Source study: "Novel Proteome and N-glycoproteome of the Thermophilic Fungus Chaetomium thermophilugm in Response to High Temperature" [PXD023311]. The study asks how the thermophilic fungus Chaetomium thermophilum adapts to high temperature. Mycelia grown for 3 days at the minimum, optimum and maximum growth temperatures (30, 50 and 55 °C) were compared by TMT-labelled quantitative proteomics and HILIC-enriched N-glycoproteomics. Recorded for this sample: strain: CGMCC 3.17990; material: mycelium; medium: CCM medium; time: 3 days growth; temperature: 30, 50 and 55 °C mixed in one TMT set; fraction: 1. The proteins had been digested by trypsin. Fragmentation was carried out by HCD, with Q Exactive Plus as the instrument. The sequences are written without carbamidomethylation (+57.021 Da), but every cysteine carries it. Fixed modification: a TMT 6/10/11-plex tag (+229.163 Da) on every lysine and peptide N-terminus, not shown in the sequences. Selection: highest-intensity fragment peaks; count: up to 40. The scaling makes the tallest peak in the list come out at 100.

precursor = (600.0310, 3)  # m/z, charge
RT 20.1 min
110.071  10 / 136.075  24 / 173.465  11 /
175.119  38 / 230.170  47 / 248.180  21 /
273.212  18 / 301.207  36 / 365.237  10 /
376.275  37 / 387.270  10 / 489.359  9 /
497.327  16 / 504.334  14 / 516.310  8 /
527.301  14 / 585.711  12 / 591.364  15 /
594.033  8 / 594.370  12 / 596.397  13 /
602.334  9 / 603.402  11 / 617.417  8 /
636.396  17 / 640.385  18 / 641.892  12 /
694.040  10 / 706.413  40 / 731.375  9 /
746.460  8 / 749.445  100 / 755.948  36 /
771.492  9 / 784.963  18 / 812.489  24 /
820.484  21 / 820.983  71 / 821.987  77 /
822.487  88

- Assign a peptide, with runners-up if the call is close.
  - APELVGKEEVLR | 0.99

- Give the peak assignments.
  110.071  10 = none / 136.075  24 = none / 173.465  11 = none /
175.119  38 = y1 / 230.170  47 = cleaved tag / 248.180  21 = none /
273.212  18 = a1 / 301.207  36 = b1 / 365.237  10 = none /
376.275  37 = none / 387.270  10 = y3 / 489.359  9 = none /
497.327  16 = none / 504.334  14 = none / 516.310  8 = y4 /
527.301  14 = b3 / 585.711  12 = none / 591.364  15 = none /
594.033  8 = precursor-H2O^3+ / 594.370  12 = precursor-H2O^3+ iso1 / 596.397  13 = none /
602.334  9 = none / 603.402  11 = none / 617.417  8 = none /
636.396  17 = y9^2+ / 640.385  18 = b4 / 641.892  12 = b8^2+ /
694.040  10 = none / 706.413  40 = b9^2+ / 731.375  9 = none /
746.460  8 = none / 749.445  100 = y11^2+ / 755.948  36 = b10^2+ /
771.492  9 = none / 784.963  18 = none / 812.489  24 = b11^2+ /
820.484  21 = none / 820.983  71 = none / 821.987  77 = none /
822.487  88 = none

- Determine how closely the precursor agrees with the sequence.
  Error -3.0 ppm vs. calculated m/z 600.0328.

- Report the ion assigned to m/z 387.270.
  At m/z 387.270 the ion is y3, which denotes the last 3 residues (VLR), charge 1+.